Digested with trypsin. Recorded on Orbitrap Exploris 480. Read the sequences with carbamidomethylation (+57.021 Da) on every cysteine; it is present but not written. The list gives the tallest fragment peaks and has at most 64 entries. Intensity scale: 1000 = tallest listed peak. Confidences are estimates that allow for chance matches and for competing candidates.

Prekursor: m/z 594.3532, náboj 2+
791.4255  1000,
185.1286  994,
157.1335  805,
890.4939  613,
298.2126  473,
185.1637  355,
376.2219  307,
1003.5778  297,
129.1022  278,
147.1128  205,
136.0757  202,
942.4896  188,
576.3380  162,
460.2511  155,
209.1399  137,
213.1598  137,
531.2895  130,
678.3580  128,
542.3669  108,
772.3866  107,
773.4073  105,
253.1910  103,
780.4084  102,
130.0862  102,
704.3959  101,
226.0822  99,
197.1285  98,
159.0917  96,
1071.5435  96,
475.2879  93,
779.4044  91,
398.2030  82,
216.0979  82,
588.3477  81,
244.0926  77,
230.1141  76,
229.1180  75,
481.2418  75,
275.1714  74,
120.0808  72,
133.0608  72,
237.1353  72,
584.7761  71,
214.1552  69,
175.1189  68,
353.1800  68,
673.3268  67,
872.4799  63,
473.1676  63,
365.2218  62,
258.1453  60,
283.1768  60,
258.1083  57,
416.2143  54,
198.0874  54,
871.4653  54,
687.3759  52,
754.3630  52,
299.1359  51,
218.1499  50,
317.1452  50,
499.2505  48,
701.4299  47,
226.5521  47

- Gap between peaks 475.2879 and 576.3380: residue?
  Difference 101.0501, in line with threonine (T) (residue mass 101.0477).

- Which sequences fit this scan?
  {"ALLVSQTVTQK": "99%"}

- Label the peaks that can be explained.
  791.4255 [y7], 185.1286 [b2], 157.1335 [a2], 890.4939 [y8], 298.2126 [b3], 185.1637 [LV-CO internal], 376.2219 [y3], 1003.5778 [y9], 129.1022 [y1-H2O], 147.1128 [y1], 576.3380 [y5], 213.1598 [LV internal], 130.0862 [y1-NH3], 704.3959 [y6], 475.2879 [y4], 216.0979 [SQ internal], 230.1141 [QT internal], 275.1714 [y2], 872.4799 [y8-H2O], 258.1453 [y2-NH3], 416.2143 [VSQT internal], 198.0874 [SQ-H2O internal], 299.1359 [SQT-H2O internal], 317.1452 [SQT internal]

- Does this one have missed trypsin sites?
  The peptide contains none.

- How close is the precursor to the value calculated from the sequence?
  From the calculated m/z, 594.3533, an error of -0.2 ppm follows.

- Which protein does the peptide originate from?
  Cobalamin binding protein (Ferpe_0546, H9UAZ1), residues 183 to 193.